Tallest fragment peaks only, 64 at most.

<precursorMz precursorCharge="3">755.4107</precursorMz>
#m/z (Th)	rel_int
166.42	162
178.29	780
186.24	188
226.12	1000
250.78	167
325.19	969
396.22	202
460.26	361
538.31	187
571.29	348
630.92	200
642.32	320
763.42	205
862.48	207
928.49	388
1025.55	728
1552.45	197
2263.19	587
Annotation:
- 928.49: y8
- 538.31: b5
- 763.42: b7 +PQ
- 862.48: b8 +V
- 1025.55: b9 +Y
- 325.19: internal PK(+27.99)A
- 396.22: internal APQV
Proposed peptide: GRPK(+27.99)APQVYTIPPPKEQMAK
Assignment confidence: low
Neutral mass: 2263.210 Da

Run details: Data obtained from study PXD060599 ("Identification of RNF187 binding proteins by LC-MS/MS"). Derived from Homo sapiens. Recorded for this sample: strain: human spermatogonial stem cell line; material: cell lysate immunoprecipitate; treatment: GFP control (anti-Flag IP); genotype: GFP control plasmid; medium: DMEM/F-12 with 10% FBS; extract: anti-Flag immunoprecipitation, in-gel tryptic digest. Digestion: trypsin. For these measurements the instrument was Orbitrap Fusion Lumos. Fragments with a clear isotope pattern were recalculated as singly charged ions.